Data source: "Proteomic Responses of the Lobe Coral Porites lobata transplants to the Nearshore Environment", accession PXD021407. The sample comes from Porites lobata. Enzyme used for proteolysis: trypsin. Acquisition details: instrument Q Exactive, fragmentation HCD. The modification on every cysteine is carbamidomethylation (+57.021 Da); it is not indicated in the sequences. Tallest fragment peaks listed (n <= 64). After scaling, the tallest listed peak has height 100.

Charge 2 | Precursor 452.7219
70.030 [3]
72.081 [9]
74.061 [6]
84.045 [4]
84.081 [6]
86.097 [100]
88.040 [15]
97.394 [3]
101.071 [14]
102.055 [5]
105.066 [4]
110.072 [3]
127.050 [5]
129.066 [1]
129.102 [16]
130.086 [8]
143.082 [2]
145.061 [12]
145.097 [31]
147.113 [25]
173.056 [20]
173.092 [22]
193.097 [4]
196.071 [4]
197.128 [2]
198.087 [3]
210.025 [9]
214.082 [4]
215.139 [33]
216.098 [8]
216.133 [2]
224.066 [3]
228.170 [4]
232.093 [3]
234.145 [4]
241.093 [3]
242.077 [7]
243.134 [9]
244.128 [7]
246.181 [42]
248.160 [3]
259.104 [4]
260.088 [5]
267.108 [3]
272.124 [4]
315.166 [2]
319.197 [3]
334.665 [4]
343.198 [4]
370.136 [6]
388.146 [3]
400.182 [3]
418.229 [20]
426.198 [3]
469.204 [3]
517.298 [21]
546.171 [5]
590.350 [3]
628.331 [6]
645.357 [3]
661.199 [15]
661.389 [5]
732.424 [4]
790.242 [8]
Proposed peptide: DGSQVGDVK
Confidence in the match: almost certain, 99%
Runners-up: none close
Formula: C36H61N11O16 | Theoretical neutral mass: 903.4298 Da | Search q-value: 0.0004 | Protein match: Uncharacterized protein (PLOB_00033580, A0ABN8NZN7) | Position in protein: 1121-1129 | Measured neutral mass: 903.429 Da
Assignments:
70.030 [3] = none
72.081 [9] = Imm-V
74.061 [6] = none
84.045 [4] = Imm-Q-NH3
84.081 [6] = Imm-K-NH3
86.097 [100] = none
88.040 [15] = a1
97.394 [3] = none
101.071 [14] = Imm-Q
102.055 [5] = none
105.066 [4] = none
110.072 [3] = none
127.050 [5] = none
129.066 [1] = none
129.102 [16] = y1-H2O
130.086 [8] = y1-NH3
143.082 [2] = none
145.061 [12] = a2
145.097 [31] = none
147.113 [25] = y1
173.056 [20] = b2
173.092 [22] = none
193.097 [4] = none
196.071 [4] = none
197.128 [2] = none
198.087 [3] = none
210.025 [9] = none
214.082 [4] = none
215.139 [33] = none
216.098 [8] = none
216.133 [2] = none
224.066 [3] = none
228.170 [4] = y2-H2O
232.093 [3] = a3
234.145 [4] = none
241.093 [3] = none
242.077 [7] = b3-H2O
243.134 [9] = none
244.128 [7] = none
246.181 [42] = y2
248.160 [3] = none
259.104 [4] = none
260.088 [5] = b3
267.108 [3] = none
272.124 [4] = int VGD
315.166 [2] = int SQV
319.197 [3] = none
334.665 [4] = none
343.198 [4] = y3-H2O
370.136 [6] = b4-H2O
388.146 [3] = b4
400.182 [3] = int QVGD
418.229 [20] = y4
426.198 [3] = none
469.204 [3] = b5-H2O
517.298 [21] = y5
546.171 [5] = none
590.350 [3] = none
628.331 [6] = y6-NH3
645.357 [3] = y6
661.199 [15] = none
661.389 [5] = none
732.424 [4] = none
790.242 [8] = none